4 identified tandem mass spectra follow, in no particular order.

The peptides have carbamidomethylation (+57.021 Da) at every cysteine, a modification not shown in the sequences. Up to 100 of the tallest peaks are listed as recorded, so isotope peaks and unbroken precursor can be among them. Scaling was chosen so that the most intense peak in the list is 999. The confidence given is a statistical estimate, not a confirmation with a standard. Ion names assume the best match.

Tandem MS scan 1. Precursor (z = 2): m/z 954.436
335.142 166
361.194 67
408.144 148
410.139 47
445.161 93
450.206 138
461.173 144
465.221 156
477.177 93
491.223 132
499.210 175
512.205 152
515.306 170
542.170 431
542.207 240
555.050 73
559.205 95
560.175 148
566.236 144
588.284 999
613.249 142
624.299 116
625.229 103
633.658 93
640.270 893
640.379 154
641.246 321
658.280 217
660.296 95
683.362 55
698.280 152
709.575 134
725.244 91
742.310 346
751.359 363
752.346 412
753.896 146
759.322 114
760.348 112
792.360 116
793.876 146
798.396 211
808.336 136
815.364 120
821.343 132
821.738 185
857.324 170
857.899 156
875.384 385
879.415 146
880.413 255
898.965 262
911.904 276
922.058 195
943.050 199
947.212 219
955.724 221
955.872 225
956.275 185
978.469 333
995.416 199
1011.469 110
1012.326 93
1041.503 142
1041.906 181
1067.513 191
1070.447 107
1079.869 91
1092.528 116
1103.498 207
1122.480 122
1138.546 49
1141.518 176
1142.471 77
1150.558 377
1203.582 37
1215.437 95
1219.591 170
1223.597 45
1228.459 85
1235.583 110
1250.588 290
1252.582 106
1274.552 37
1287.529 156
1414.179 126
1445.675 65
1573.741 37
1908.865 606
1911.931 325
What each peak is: 335.142 is y_2; 445.161 is b_5; 559.205 is b_6; 588.284 is y_5; 640.270 is b_7-H2O; 641.246 is b_7-NH3; 658.280 is b_7; 742.310 is b_8-NH3; 751.359 is y_6; 759.322 is b_8; 879.415 is y_7; 978.469 is y_8; 1092.528 is y_9; 1250.588 is y_11; 1445.675 is y_13-H2O; 1573.741 is b_16
Top candidate: ESGGNNVTGNVQYPGVCR
Est. probability: 99%
Matched intensity: 28%
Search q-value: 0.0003
Taxon: Mus musculus

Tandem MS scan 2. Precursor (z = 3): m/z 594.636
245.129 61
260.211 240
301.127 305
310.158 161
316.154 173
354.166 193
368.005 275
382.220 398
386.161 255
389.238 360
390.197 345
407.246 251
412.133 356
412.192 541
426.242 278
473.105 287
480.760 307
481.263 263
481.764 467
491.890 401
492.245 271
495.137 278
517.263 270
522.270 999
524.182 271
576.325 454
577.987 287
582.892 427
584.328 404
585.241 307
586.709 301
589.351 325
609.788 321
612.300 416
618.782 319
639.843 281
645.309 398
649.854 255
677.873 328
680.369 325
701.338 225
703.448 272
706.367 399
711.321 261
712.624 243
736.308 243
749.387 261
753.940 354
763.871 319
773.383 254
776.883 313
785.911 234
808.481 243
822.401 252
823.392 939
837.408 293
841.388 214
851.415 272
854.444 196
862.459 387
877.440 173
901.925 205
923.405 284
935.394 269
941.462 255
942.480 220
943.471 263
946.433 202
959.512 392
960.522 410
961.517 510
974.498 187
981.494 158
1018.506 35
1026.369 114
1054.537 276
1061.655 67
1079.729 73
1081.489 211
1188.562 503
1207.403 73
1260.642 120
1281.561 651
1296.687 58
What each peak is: 389.238 is y_3; 407.246 is b_3; 412.192 is b_6^2; 522.270 is b_4; 589.351 is y_5; 823.392 is b_6; 862.459 is y_7; 942.480 is y_8-NH3; 959.512 is y_8; 960.522 is y_8+i; 1260.642 is y_10
Top candidate: RIHDWDPCLSLELK
Est. probability: 90%
Matched intensity: 20%
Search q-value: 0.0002

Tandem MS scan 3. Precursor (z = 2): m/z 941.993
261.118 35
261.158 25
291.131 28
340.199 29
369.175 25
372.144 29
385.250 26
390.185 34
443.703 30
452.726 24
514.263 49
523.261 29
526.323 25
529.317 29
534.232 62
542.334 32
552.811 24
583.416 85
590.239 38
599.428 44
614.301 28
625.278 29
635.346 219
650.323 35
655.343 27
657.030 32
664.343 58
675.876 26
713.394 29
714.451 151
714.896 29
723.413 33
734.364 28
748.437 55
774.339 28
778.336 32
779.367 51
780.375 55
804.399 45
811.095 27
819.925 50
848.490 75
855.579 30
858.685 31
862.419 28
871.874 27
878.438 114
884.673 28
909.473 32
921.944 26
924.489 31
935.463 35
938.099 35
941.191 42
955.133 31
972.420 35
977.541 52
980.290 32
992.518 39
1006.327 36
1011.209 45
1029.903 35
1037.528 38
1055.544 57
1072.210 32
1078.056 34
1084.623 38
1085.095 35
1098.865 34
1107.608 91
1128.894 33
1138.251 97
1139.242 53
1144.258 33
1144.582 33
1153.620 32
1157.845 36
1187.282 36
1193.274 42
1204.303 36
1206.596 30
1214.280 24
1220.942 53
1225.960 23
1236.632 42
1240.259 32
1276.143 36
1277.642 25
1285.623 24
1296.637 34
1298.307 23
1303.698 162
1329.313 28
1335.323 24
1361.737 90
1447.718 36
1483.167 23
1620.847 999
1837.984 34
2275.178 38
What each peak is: 514.263 is int. PYGPV; 523.261 is b_4; 635.346 is y_5; 748.437 is y_6; 1107.608 is y_9; 1303.698 is y_11; 1620.847 is y_14
Top candidate: YVPYGPVMEVLPYLSR
Est. probability: 90%
Matched intensity: 31%
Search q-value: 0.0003
Taxon: Mus musculus

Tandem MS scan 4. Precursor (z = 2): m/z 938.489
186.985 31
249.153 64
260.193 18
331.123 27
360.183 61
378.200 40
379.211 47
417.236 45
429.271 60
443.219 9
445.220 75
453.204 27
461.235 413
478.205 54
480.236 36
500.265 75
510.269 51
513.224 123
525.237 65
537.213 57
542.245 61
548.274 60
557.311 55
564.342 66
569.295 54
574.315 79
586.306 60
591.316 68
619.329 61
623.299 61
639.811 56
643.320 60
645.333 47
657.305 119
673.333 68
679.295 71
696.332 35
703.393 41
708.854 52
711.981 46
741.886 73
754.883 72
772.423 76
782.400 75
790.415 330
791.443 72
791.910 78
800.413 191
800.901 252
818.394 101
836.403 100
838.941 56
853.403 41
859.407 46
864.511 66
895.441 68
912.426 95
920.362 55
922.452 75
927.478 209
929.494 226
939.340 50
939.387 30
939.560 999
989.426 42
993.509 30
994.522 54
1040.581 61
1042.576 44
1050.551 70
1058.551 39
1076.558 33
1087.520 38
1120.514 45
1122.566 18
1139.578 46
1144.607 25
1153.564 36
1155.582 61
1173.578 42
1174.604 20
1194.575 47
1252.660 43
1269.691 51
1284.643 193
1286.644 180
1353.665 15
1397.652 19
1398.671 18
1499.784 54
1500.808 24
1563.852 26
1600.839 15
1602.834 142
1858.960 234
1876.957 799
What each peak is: 260.193 is y_2; 331.123 is int. ENS; 360.183 is b_3-H2O; 378.200 is b_3; 429.271 is int. ITTL; 453.204 is int. DLHS; 461.235 is b_4-H2O; 569.295 is y_10-H2O^2; 574.315 is b_5-H2O; 703.393 is y_6; 772.423 is y_7-H2O; 790.415 is y_7; 791.910 is y_14-NH3^2; 800.413 is y_14^2; 818.394 is b_7-H2O; 836.403 is b_7; 927.478 is y_8; 929.494 is precursor-H2O^2; 1040.581 is y_9; 1155.582 is y_10; 1173.578 is b_10; 1284.643 is y_11; 1286.644 is b_11
Top candidate: YITTLEDLHSIENSLK
Est. probability: 99%
Matched intensity: 31%
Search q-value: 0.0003
Taxon: Mus musculus

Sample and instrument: The sample derives from Mus musculus. Proteins were cut into peptides with trypsin. Run on timsTOF Pro. Peaks come from MaxQuant's processed lists, in which most multiply charged fragments are given as 1+.